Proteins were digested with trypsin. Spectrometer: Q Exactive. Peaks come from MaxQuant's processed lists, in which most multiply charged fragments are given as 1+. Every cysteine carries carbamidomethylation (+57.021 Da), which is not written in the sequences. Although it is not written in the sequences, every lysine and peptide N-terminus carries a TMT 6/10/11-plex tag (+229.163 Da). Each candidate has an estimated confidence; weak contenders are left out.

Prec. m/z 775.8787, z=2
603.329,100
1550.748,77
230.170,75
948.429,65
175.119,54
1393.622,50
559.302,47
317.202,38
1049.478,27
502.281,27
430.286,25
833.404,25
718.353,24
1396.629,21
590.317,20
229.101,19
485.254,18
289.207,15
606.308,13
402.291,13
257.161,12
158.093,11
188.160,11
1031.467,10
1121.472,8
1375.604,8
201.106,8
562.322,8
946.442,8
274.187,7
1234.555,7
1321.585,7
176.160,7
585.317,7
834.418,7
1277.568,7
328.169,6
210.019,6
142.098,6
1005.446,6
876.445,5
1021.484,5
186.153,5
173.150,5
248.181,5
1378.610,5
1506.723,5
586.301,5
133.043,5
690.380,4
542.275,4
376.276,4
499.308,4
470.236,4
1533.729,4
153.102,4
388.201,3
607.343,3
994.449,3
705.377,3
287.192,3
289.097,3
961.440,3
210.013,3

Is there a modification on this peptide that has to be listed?
No, none to report.

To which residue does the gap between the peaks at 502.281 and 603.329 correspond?
Delta = 101.048; match: threonine (T) (residue mass 101.048).

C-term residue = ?
R (arginine).

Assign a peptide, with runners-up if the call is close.
SLCQDDTPMVR
Confidence: confident, 99%

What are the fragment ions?
175.12 (y1) | 274.19 (y2) | 502.28 (y4) | 603.33 (y5) | 718.35 (y6) | 961.44 (y8) | 1121.47 (y9) | 1234.56 (y10) | 317.20 (b1) | 430.29 (b2) | 590.32 (b3) | 833.40 (b5) | 948.43 (b6) | 1049.48 (b7) | 1277.57 (b9) | 158.09 (y1-NH3) | 257.16 (y2-NH3) | 388.20 (y3-NH3) | 485.25 (y4-NH3) | 585.32 (y5-H2O) | 586.30 (y5-NH3) | 1031.47 (b7-H2O) | 289.21 (a1) | 402.29 (a2) | 562.32 (a3) | 1021.48 (a7) | 1550.75 (prec) | 201.11 (internal-PM-CO) | 229.10 (internal-PM) | 289.10 (internal-CQ) | 328.17 (internal-PMV) | 133.04 (C(cam) immonium) | 230.17 (tag ion)